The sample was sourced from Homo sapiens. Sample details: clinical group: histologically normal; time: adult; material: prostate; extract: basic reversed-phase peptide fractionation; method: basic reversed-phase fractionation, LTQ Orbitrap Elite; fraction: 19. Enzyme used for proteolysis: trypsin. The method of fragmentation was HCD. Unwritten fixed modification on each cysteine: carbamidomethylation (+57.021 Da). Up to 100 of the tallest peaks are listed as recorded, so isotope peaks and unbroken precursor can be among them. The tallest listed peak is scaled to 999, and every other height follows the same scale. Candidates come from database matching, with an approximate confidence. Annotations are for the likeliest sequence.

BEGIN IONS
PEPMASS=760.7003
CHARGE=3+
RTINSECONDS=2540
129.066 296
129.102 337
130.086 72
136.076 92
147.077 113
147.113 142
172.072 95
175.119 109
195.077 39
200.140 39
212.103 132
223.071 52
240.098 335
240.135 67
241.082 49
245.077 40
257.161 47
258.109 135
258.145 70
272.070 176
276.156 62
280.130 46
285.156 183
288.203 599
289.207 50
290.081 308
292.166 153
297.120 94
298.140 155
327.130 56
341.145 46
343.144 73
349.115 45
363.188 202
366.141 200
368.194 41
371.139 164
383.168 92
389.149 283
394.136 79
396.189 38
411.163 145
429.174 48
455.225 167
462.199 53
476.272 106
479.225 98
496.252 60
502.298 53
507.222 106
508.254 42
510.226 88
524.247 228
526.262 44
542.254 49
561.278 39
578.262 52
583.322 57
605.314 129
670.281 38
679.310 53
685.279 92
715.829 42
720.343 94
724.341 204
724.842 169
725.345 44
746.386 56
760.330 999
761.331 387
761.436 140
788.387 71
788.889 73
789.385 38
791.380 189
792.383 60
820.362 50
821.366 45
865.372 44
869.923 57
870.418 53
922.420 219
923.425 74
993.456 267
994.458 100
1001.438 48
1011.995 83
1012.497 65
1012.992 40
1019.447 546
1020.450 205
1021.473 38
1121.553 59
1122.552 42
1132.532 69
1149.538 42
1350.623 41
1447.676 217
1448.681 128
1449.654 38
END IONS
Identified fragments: 129.102 y1-H2O+, 130.086 y1-NH3+, 136.076 imm(Y), 147.113 y1+, 240.098 b2-H2O+, 241.082 b2-NH3+, 258.109 b2+, 258.145 y2-H2O+, 276.156 y2+, 285.156 internal-GNI, 297.120 b3-H2O+, 327.130 internal-PNN[Deamidated], 363.188 y3+, 389.149 internal-AMAD, 396.189 y7++, 411.163 b4-H2O+, 429.174 b4+, 455.225 internal-KPNN[Deamidated], 476.272 y4+, 524.247 b5-H2O+, 526.262 internal-PNN[Deamidated]KA, 542.254 b5+, 561.278 y10++, 605.314 y5+, 715.829 y13-NH3++, 720.343 y6+, 724.341 y13++, 724.842 y13++ iso1, 725.345 y13++ iso2, 788.387 y14++, 788.889 y14++ iso1, 789.385 y14++ iso2, 791.380 y7+, 792.383 y7+ iso1, 869.923 y15++, 870.418 y15++ iso1, 922.420 y8+, 923.425 y8+ iso1, 993.456 y9+, 994.458 y9+ iso1, 1011.995 y18++, 1012.497 y18++ iso1, 1012.992 y18++ iso2, 1121.553 y10+, 1122.552 y10+ iso1, 1350.623 y12+, 1447.676 y13+, 1448.681 y13+ iso1
Suggested sequence: EQGNIYKPNN[Deamidated]KAMADELSEK
How sure: 0.75
Other possibilities: EQGNIYKPN[Deamidated]NKAMADELSEK (prob. 0.25)
The doubt is over which residue is modified.
Source protein: Caveolin-1 (CAV1, Q03135); Location: 20-39; Taxon: Homo sapiens